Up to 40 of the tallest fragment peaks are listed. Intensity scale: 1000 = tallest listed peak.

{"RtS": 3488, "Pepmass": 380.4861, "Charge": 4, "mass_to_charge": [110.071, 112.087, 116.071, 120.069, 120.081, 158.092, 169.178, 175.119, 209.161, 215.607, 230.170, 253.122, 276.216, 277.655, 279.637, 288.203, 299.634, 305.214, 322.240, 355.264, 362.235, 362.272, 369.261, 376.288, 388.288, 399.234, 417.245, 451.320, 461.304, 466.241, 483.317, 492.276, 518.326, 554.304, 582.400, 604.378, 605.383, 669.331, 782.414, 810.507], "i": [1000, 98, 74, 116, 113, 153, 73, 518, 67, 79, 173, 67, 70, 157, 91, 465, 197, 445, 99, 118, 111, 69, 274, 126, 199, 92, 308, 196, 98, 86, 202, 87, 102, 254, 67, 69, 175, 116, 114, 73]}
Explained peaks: 175.12 = y1, 288.20 = y2, 417.25 = y3, 554.30 = y4, 277.66 = y4^2, 669.33 = y5, 782.41 = y6, 369.26 = b1^2, 483.32 = b3^2, 158.09 = y1-NH3, 399.23 = y3-H2O, 110.07 = immonium H, 112.09 = immonium R-NH3, 305.21 = intact tag
Peptide call: [TMTpro]-K[TMTpro]LDHEIR 0.99
Mods: a TMTpro tag on the N-terminus and a TMTpro tag on K1; Precursor mass error: -1.5 ppm; Share of listed intensity explained: 60%; Bond coverage: 6 of 6; From protein: Rhotekin (RTKN, Q9BST9); Protein's organism: Homo sapiens; Precursor neutral mass: 1517.915 Da; Order taken from the database: none

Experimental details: The specimen is from Homo sapiens. The protein sample was treated with trypsin for digestion. MS2 spectra: HCD, acquired on Orbitrap Exploris 480.